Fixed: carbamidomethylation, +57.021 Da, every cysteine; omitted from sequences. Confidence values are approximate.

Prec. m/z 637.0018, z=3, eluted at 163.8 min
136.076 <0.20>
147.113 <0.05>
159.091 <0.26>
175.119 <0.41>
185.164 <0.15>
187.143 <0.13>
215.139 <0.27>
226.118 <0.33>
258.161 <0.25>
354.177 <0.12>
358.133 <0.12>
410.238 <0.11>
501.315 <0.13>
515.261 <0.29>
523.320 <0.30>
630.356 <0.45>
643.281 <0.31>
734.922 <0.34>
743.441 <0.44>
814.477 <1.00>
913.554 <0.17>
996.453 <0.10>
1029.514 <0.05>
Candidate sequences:
* WVNAGDPQQVAIEVNIR | 0.90
Mods: none | Matched intensity: 68% | From protein: Tetratricopeptide repeat protein (PP_1787, Q88LY9) | Position in protein: 37-53 | Protein's organism: Pseudomonas putida | Observed mass: 1907.984 Da
What each peak is:
m/z 159.091: Imm-W
m/z 175.119: y1
m/z 226.118: int PQ
m/z 258.161: a2
m/z 354.177: int PQQ
m/z 358.133: int NAGD
m/z 501.315: y4
m/z 630.356: y5
m/z 643.281: b6
m/z 743.441: y6
m/z 814.477: y7
m/z 913.554: y8
m/z 996.453: b9

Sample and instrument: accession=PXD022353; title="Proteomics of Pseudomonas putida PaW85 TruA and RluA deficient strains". organism=Pseudomonas putida KT2440. The sample: strain: PaW85 (KT2440 isogenic); material: whole cells; genotype: wild type; medium: M9 glucose + casamino acids; time: mid-log phase. The protein sample was treated with trypsin for digestion. Acquisition instrument: LTQ Orbitrap XL.